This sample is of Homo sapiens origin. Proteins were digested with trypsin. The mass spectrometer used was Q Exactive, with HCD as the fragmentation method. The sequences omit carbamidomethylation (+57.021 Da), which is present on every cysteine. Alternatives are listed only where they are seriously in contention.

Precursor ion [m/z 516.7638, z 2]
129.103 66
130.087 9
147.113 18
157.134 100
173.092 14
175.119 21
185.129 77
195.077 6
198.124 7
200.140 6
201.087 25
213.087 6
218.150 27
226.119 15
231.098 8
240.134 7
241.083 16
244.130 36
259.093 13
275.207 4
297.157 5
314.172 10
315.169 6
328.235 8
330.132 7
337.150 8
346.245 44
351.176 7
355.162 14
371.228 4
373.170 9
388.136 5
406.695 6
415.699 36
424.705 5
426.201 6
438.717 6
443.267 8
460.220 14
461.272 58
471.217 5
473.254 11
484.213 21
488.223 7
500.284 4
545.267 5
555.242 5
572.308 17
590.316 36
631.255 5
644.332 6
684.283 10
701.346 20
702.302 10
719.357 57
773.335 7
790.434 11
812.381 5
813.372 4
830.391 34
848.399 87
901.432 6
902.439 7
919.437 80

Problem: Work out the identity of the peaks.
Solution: y1+ 147.113; y2+ 218.150; y3+ 346.245; y4+ 461.272; y5+ 590.316; y6+ 719.357; y7+ 848.399; y7++ 424.705; y8+ 919.437; y8++ 460.220; b2+ 185.129; b3+ 314.172; y1-H2O+ 129.103; y1-NH3+ 130.087; y2-H2O+ 200.140; y3-H2O+ 328.235; y5-H2O+ 572.308; y6-H2O+ 701.346; y6-H2O++ 351.176; y7-H2O+ 830.391; y7-H2O++ 415.699; y8-H2O+ 901.432; a2+ 157.134; int(AE-CO) 173.092; int(AE) 201.087; int(EE-CO) 231.098; int(EE-H2O) 241.083; int(N[Deamidated]K) 244.130; int(EE) 259.093; int(N[Deamidated]KA) 315.169; int(AEE) 330.132; int(EN[Deamidated]K-H2O) 355.162; int(EN[Deamidated]K) 373.170; int(EEE) 388.136

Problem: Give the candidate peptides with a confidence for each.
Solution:
1. LAEEEN[Deamidated]KAK (prob. 99%)

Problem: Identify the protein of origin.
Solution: Peptidyl-prolyl cis-trans isomerase FKBP4 (FKBP4, Q02790), residues 418 to 426.

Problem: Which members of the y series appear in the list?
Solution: y1, y2, y3, y4, y5, y6, y7 and y8.